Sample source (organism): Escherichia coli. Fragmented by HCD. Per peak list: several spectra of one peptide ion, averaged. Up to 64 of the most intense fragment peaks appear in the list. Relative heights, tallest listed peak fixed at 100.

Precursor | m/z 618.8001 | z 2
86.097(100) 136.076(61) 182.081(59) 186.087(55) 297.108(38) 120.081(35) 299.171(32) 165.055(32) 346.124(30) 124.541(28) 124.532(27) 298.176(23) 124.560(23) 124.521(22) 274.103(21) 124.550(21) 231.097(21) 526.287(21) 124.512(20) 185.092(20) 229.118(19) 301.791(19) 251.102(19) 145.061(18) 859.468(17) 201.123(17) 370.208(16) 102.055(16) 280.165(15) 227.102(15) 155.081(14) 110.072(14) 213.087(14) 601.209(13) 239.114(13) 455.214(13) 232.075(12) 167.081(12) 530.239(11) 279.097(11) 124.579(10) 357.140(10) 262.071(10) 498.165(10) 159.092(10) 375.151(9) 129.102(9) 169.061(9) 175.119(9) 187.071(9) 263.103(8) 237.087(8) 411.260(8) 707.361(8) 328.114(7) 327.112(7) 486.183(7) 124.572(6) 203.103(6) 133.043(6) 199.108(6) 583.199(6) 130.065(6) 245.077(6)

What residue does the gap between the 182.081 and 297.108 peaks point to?
Peak-to-peak difference 115.027; matches aspartate (D), residue mass 115.027.

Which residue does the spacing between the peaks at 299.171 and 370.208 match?
Observed difference: 71.037. Matching residue: alanine (A). Residue mass: 71.037.

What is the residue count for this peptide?
Length: 11 residues.

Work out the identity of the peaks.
{"y1 +Y": 182.081, "y2 +D": 297.108, "y6": 707.361, "b2 +AN": 186.087, "b3 +I": 299.171, "b4 +A": 370.208, "b5 +C[Carbamidomethyl]": 530.239, "y2-18": 279.097, "b2-17": 169.061, "int. PSI-18": 280.165, "int. PSI": 298.176, "int. PSIL": 411.260, "int. PSILD": 526.287, "imm(L/I)": 86.097, "imm(C(cam))": 133.043, "imm(Y)": 136.076}

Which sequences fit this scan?
ANIAC[Carbamidomethyl]PSILDY
Est. probability: 99%

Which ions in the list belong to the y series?
y1, y2 and y6.

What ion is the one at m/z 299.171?
The identity of the m/z 299.171 peak is b3: the first 3 residues (ANI), charge 1+.

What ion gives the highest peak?
m/z 86.097 is identified as imm(L/I), representing the immonium ion of leucine or isoleucine.